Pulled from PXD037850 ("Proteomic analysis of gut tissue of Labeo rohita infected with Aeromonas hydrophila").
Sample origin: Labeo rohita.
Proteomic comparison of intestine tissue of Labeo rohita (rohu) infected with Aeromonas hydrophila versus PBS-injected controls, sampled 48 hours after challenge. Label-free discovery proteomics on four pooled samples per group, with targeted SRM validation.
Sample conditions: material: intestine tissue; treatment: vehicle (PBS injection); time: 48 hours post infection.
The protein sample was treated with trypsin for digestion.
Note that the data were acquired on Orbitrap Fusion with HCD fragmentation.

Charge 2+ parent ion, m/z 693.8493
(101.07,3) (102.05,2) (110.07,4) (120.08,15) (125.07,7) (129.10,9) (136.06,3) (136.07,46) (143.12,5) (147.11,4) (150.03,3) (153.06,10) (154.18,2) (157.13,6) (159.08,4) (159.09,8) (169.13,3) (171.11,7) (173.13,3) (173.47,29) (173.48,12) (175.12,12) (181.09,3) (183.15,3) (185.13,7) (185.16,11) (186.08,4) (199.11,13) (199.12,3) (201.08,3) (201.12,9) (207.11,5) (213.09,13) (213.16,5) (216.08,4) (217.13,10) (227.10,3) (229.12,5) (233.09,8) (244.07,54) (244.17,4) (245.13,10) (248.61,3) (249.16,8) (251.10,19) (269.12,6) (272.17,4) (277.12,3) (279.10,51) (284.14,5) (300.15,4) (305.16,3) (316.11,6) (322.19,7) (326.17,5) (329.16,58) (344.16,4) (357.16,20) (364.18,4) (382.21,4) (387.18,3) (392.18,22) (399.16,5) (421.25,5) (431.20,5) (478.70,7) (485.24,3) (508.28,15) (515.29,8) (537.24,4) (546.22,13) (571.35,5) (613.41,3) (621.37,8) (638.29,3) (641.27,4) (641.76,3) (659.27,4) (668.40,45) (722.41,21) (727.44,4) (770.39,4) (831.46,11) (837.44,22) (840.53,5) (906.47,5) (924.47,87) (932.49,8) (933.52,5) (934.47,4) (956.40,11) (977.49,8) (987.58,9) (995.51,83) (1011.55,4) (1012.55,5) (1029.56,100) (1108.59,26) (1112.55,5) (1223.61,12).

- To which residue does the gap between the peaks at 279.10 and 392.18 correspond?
  With a residue mass of 113.08, leucine or isoleucine (L/I) matches the gap of 113.08.

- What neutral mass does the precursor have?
  It is 1385.684 Da, since (m/z − 1.00728) × 2 gives that value.

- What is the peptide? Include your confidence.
  YDIASDTISVFR - very high

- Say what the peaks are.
  175.12 -> y1 +R; 322.19 -> y2 +F; 421.25 -> y3 +V; 508.28 -> y4 +S; 621.37 -> y5 +I; 722.41 -> y6 +T; 837.44 -> y7 +D; 924.47 -> y8 +S; 995.51 -> y9 +A; 1108.59 -> y10 +I; 1223.61 -> y11 +D; 279.10 -> b2 +YD; 392.18 -> b3 +I; 305.16 -> y2-NH3; 906.47 -> y8-H2O; 977.49 -> y9-H2O; 251.10 -> a2; 364.18 -> a3; 300.15 -> internal-DIA; 387.18 -> internal-DIAS; 120.08 -> F immonium; 136.07 -> Y immonium

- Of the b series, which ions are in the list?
  b2 and b3.

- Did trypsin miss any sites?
  No missed sites.

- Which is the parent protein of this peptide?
  Endoplasmic reticulum resident protein 27 (H4Q32_011624, A0ABQ8MJW8), residues 282 to 293; number of other genes with the same peptide: 1.

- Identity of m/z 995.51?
  Ion: y9. m/z: 995.51. Corresponds to the last 9 residues (ASDTISVFR), charge 1+.